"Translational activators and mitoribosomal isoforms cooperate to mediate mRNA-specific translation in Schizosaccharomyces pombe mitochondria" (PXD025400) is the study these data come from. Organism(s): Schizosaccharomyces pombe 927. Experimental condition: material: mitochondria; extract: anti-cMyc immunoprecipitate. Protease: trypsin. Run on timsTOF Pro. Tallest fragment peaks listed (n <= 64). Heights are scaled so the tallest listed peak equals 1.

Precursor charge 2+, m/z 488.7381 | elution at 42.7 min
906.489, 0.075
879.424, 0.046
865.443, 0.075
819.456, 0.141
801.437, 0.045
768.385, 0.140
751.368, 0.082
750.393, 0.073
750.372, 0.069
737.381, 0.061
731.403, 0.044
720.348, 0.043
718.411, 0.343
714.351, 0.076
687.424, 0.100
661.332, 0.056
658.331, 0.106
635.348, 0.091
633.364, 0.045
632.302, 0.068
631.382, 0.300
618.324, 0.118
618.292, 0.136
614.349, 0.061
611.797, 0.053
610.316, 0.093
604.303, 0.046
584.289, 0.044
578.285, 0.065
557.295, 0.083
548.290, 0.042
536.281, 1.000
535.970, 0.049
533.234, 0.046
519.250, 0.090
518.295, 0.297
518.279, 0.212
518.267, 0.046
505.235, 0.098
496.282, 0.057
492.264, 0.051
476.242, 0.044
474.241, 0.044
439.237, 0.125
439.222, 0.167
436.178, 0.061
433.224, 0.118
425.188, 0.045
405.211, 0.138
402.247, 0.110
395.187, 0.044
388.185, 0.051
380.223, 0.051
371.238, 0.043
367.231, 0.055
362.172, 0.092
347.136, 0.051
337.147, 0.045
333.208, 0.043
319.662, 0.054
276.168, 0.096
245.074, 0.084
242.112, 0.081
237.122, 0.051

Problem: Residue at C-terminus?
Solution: That is arginine (R).

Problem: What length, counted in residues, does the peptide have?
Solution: Number of residues: 8.

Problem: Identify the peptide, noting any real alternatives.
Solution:
#1 EPDVPYTR - 0.99

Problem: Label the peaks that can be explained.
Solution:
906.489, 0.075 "?"
879.424, 0.046 "?"
865.443, 0.075 "?"
819.456, 0.141 "?"
801.437, 0.045 "?"
768.385, 0.140 "?"
751.368, 0.082 "?"
750.393, 0.073 "?"
750.372, 0.069 "y6"
737.381, 0.061 "?"
731.403, 0.044 "?"
720.348, 0.043 "?"
718.411, 0.343 "?"
714.351, 0.076 "?"
687.424, 0.100 "?"
661.332, 0.056 "?"
658.331, 0.106 "?"
635.348, 0.091 "y5"
633.364, 0.045 "?"
632.302, 0.068 "?"
631.382, 0.300 "?"
618.324, 0.118 "y5-NH3"
618.292, 0.136 "?"
614.349, 0.061 "?"
611.797, 0.053 "?"
610.316, 0.093 "?"
604.303, 0.046 "?"
584.289, 0.044 "?"
578.285, 0.065 "?"
557.295, 0.083 "?"
548.290, 0.042 "?"
536.281, 1.000 "y4"
535.970, 0.049 "?"
533.234, 0.046 "?"
519.250, 0.090 "y4-NH3"
518.295, 0.297 "?"
518.279, 0.212 "?"
518.267, 0.046 "y4-H2O"
505.235, 0.098 "?"
496.282, 0.057 "?"
492.264, 0.051 "?"
476.242, 0.044 "?"
474.241, 0.044 "?"
439.237, 0.125 "y3"
439.222, 0.167 "?"
436.178, 0.061 "?"
433.224, 0.118 "?"
425.188, 0.045 "?"
405.211, 0.138 "?"
402.247, 0.110 "?"
395.187, 0.044 "?"
388.185, 0.051 "?"
380.223, 0.051 "?"
371.238, 0.043 "?"
367.231, 0.055 "?"
362.172, 0.092 "internal PYT"
347.136, 0.051 "?"
337.147, 0.045 "?"
333.208, 0.043 "?"
319.662, 0.054 "?"
276.168, 0.096 "y2"
245.074, 0.084 "?"
242.112, 0.081 "?"
237.122, 0.051 "?"

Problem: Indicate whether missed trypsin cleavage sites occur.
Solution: Zero.

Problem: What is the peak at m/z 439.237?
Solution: Peak at m/z 439.237, assigned y3: the last 3 residues (YTR), charge 1+.

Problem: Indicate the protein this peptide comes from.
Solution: Uncharacterized protein C17G6.02c (SPAC17G6.02c, O13780), residues 191 to 198.